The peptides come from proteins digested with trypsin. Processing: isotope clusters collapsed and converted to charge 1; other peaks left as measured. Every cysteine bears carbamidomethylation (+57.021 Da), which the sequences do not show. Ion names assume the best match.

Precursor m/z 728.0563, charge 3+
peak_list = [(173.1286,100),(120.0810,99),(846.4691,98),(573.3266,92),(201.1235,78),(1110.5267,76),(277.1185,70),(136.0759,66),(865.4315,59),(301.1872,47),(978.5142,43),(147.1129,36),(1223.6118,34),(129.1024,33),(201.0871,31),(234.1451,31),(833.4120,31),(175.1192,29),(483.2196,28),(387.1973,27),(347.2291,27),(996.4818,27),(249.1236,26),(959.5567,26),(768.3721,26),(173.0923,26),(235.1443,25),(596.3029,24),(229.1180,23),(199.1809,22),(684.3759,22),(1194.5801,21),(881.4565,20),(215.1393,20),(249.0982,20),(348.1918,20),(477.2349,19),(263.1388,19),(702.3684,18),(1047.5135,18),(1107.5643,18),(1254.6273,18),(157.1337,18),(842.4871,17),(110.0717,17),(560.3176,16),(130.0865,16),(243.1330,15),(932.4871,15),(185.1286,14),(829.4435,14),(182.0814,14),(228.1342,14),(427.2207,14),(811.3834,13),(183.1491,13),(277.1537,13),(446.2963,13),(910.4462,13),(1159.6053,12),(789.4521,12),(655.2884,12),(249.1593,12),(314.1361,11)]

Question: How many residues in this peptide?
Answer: 21 residues in total.

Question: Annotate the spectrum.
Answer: y1 +K = 147.1129 | y2 +S = 234.1451 | y3 +I = 347.2291 | y4 +V = 446.2963 | y8 = 789.4521 | y9 +G = 846.4691 | y10 +I = 959.5567 | b2 +AE = 201.0871 | b6 = 655.2884 | b7 +L = 768.3721 | b8 +L = 881.4565 | b9 +D = 996.4818 | b10 +N = 1110.5267 | b11 +L = 1223.6118 | b16(2+) = 833.4120 | y1-18 = 129.1024 | y1-17 = 130.0865 | y4-17(2+) = 215.1393 | y9-17 = 829.4435 | b9-64 = 932.4871 | b11-64 = 1159.6053 | a2 = 173.0923 | int. GAV = 228.1342 | imm. H = 110.0717

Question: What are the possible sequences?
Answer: AEVM[+15.9949]AHLLDNLIGNTGAVISK
Confidence: 0.99